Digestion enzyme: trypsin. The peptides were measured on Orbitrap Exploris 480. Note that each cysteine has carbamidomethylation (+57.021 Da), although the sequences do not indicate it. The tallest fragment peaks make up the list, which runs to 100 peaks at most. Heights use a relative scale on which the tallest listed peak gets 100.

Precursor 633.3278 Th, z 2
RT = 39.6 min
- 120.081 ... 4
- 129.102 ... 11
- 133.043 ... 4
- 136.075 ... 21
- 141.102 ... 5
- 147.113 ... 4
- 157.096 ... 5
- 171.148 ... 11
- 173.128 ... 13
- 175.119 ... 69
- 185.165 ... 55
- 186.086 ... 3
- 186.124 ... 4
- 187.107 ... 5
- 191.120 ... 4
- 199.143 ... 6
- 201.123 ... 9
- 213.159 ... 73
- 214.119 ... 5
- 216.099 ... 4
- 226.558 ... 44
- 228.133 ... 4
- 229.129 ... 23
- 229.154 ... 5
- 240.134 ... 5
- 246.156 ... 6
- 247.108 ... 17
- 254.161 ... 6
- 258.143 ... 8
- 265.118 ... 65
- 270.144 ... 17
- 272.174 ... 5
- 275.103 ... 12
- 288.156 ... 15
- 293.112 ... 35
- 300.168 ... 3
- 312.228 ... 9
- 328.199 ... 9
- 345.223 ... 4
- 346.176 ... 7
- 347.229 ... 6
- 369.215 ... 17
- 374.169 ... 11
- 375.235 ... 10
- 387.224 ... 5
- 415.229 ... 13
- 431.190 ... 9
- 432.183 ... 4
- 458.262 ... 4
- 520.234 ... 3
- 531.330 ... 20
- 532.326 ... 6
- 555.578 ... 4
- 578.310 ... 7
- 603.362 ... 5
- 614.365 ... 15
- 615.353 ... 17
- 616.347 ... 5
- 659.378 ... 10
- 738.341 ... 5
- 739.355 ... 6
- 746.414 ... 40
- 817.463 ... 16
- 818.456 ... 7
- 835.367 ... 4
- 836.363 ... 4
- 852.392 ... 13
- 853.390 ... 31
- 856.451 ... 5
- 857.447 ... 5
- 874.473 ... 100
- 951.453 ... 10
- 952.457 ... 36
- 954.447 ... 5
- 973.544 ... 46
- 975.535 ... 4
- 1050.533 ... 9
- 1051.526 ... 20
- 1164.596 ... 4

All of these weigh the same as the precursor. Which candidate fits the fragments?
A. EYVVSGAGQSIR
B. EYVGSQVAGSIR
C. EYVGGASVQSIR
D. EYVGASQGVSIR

D, peptide EYVGASQGVSIR.

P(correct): 99%
Fragment assignments:
m/z 129.102: VG-CO internal
m/z 136.075: imm Y
m/z 157.096: VG internal
m/z 173.128: SI-CO internal
m/z 175.119: y1
m/z 186.086: QG internal
m/z 187.107: VS internal
m/z 201.123: SI internal
m/z 216.099: SQ internal
m/z 228.133: VGA internal
m/z 265.118: a2
m/z 275.103: b2-H2O
m/z 293.112: b2
m/z 374.169: b3-H2O
m/z 375.235: y3
m/z 431.190: b4-H2O
m/z 520.234: b5
m/z 531.330: y5
m/z 659.378: y6
m/z 746.414: y7
m/z 817.463: y8
m/z 856.451: y9-H2O
m/z 857.447: y9-NH3
m/z 874.473: y9
m/z 973.544: y10
Likely also present: VLVVNCGSSSIK/2 at m/z 631.84, with y1 147.113, b2 213.159, b3 312.228, y3 347.229, y6 578.310, y7 738.341, y8 852.392, y9 951.453